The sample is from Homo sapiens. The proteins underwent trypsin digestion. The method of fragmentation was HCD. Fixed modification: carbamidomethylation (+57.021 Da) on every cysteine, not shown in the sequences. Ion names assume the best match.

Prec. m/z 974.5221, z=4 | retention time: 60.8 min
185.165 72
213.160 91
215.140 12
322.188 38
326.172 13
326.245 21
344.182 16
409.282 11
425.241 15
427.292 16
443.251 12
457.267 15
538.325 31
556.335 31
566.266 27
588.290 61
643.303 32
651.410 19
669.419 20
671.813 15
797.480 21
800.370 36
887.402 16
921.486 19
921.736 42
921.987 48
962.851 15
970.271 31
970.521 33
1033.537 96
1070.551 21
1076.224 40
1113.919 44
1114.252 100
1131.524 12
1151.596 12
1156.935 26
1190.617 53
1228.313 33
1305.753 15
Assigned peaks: 322.188 y2, 588.290 y4, 800.370 y6, 887.402 y7, 1131.524 y9, 566.266 y9++, 643.303 y11++, 671.813 y12++, 962.851 y25+++, 1033.537 y27+++, 1076.224 y28+++, 1113.919 y29+++, 1156.935 y30+++, 1190.617 y31+++, 1228.313 y32+++, 921.486 y32++++, 213.160 b2, 326.245 b3, 427.292 b4, 556.335 b5, 669.419 b6, 797.480 b7, 1305.753 b23++, 409.282 b4-H2O, 538.325 b5-H2O, 651.410 b6-H2O, 185.165 a2, 970.271 prec-NH3++++, 215.140 internal-LT, 326.172 internal-LTE-H2O, 344.182 internal-LTE, 457.267 internal-LLTE, 921.736 y32++++ iso1, 921.987 y32++++ iso2, 970.521 prec-NH3++++ iso1, 1114.252 y29+++ iso1
Candidate: VLLTELQPDTTYIVRVRMLTPLGPGPFSPDHEFR
Assignment confidence: probable
Modifications: none
Calculated mass: 3894.0502 Da
Precursor mass error: +2.3 ppm
Organism: Homo sapiens
Precursor neutral mass: 3894.059 Da